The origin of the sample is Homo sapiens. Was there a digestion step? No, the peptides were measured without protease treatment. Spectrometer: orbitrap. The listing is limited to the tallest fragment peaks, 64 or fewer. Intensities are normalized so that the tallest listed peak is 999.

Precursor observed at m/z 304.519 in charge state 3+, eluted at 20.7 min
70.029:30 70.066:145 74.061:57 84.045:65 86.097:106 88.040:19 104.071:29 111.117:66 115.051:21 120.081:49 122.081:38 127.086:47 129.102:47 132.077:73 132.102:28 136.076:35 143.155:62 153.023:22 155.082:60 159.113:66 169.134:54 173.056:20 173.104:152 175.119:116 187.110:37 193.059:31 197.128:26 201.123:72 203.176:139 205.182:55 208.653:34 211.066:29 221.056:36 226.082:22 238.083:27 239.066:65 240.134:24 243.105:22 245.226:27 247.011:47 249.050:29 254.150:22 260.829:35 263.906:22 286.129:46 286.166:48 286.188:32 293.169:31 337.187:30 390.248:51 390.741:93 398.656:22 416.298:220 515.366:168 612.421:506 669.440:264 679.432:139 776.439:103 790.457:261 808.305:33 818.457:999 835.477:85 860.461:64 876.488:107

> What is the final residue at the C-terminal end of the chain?
That is arginine (R).

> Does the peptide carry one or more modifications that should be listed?
No reportable modification.

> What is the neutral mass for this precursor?
Using (m/z − 1.00728) × 3, the mass is 910.535 Da.

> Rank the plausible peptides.
NQGPVIKR (prob. 98%)

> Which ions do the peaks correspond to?
immonium P at 70.066, immonium Q-NH3 at 84.045, immonium L/I at 86.097, y1+ at 175.119, y3++ at 208.653, b2-NH3+ at 226.082, int(GPV) at 254.150, y2-NH3+ at 286.188, y7-NH3++ at 390.741, y3+ at 416.298, y4+ at 515.366, y5+ at 612.421, y6+ at 669.440